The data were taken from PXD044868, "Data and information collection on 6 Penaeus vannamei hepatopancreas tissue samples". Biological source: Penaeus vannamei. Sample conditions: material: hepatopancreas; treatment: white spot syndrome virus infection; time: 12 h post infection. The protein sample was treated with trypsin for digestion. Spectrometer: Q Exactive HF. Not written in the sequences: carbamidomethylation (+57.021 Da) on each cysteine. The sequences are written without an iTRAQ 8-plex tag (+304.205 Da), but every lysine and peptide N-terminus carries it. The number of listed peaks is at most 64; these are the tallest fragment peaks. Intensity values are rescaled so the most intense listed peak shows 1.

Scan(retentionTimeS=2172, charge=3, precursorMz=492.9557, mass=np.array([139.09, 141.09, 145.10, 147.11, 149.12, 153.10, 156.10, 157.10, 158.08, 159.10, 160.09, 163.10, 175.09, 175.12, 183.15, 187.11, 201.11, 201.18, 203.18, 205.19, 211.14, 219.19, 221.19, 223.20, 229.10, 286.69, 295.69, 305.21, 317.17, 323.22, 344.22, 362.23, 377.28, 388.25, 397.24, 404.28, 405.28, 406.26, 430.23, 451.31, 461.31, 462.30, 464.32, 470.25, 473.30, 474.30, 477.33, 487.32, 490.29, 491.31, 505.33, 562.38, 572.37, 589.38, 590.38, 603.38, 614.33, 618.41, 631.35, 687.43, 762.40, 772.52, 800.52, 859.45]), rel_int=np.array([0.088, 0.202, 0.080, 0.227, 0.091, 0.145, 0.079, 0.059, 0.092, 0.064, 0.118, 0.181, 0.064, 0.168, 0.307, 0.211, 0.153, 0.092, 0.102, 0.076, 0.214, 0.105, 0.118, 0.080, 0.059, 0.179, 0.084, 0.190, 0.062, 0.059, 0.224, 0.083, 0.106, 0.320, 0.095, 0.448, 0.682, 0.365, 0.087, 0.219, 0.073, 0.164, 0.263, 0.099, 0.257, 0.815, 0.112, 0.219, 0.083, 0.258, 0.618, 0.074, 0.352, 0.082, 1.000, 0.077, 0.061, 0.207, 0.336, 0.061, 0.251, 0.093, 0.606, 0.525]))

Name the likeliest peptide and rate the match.
#1 TVLPMNTQIR - firm, 99%

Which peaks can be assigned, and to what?
  175.12 y1
  631.35 y5
  762.40 y6
  859.45 y7
  430.23 y7++
  406.26 b1
  505.33 b2
  618.41 b3
  614.33 y5-NH3
  487.32 b2-H2O
  477.33 a2

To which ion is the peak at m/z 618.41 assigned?
The peak at m/z 618.41 belongs to b3, i.e. the first 3 residues (TVL), charge 1+.